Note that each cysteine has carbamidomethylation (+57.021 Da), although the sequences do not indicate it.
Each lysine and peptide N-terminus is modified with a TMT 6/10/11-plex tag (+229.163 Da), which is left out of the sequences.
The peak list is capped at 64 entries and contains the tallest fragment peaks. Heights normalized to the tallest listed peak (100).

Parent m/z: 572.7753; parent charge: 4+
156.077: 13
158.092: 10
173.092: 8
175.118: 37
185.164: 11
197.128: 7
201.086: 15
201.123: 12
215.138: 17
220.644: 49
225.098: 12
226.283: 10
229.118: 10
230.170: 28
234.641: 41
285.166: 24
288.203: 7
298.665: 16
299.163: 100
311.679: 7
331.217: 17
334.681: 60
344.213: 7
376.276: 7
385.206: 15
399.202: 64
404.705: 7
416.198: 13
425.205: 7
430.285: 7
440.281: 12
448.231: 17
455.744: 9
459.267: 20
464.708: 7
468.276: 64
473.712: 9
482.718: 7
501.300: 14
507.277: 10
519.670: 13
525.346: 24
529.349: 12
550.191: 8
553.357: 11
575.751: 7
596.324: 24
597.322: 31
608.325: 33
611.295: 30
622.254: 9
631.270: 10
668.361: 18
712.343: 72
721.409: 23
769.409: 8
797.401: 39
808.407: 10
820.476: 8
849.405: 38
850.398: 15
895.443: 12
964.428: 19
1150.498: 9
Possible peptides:
1) THEAEIVEGEN[Deamidated]HTYCIR	firm, 99%
PTMs: deamidation on N11
Error: -0.9 ppm
Explained intensity: 63%
Species: Homo sapiens
Observed mass: 2287.072 Da
Order not shown by the fragments: V7-E8, G9-E10
Matched peaks:
b3(2+) 299.16
y5 712.34
b5(2+) 399.20
b2 468.28
b4(2+) 334.68
b2(2+) 234.64
b5 797.40
y6 849.41
y1 175.12
b3 597.32
y4 611.30
intact tag 230.17
y7 964.43
b4 668.36
b1 331.22
y3 448.23
EA internal 201.09
y6-H2O(2+) 416.20
VE-CO internal 201.12
a2 440.28
VE internal 229.12
y1-NH3 158.09
y10-H2O(2+) 631.27
y9 1150.50
b6(2+) 455.74
y7-H2O(2+) 473.71
EA-CO internal 173.09
y2 288.20
y6(2+) 425.21
y9(2+) 575.75
y7(2+) 482.72

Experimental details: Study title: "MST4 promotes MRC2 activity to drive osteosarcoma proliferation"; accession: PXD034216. Organism: Homo sapiens. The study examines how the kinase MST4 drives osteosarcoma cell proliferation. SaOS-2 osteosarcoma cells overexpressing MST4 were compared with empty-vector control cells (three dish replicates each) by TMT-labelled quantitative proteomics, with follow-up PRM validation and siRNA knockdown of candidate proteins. The digestion used trypsin. Fragment spectra were generated by HCD and measured on Orbitrap Fusion.